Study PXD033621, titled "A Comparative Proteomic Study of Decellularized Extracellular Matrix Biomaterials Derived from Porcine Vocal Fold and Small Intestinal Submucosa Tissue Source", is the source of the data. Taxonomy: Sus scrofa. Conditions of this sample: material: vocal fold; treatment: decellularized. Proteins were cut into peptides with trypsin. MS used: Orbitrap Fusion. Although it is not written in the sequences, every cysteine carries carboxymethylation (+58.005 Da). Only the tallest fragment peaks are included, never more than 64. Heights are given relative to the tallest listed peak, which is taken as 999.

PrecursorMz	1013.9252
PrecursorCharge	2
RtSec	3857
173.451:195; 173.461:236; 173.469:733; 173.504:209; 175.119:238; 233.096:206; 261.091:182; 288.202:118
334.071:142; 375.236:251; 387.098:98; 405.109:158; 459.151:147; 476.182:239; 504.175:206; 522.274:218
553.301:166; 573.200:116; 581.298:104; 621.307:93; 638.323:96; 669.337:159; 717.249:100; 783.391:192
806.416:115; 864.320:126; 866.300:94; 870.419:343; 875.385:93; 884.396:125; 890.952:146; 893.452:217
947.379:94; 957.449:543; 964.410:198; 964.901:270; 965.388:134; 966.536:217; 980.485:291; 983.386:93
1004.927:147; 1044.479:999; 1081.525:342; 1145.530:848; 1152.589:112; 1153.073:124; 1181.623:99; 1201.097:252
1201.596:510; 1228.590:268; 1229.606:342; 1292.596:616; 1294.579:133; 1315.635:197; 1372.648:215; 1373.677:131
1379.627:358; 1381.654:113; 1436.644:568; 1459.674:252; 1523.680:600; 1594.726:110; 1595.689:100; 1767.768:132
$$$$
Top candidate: VCN[Deamidated]GASGSFTSSSNFM[Oxidation]SIR
Estimated confidence: high
Not ruled out: n/a
Modifications: deamidation on N3 and oxidation on M16; Molecular formula: C82H127N23O33S2; Monoisotopic mass: 2025.8408 Da; Error: -2.4 ppm; Cleavages seen: 17 of 18; Neutral mass: 2025.836 Da
Explained peaks:
y9 1044.479
y10 1145.530
y11 1292.596
y14 1523.680
y13 1436.644
y8 957.449
y12 1379.627
y7 870.419
y10-CH4SO 1081.525
y9-CH4SO 980.485
y11-CH4SO 1228.590
y14-CH4SO 1459.674
y3 375.236
a5 476.182
y1 175.119
y4 522.274
y8-CH4SO 893.452
y13-CH4SO 1372.648
b5 504.175
a2 233.096
y18^2 964.410
y12-CH4SO 1315.635
y6 783.391
b2 261.091
y5 669.337
int CN[Deamidated]GA 405.109
p-H2O^2 1004.927
int CN[Deamidated]G 334.071
b9-H2O 864.320
y2 288.202
b6-H2O 573.200
y7-CH4SO 806.416
y15 1594.726
b8-H2O 717.249
y17-NH3^2 875.385
b10 983.386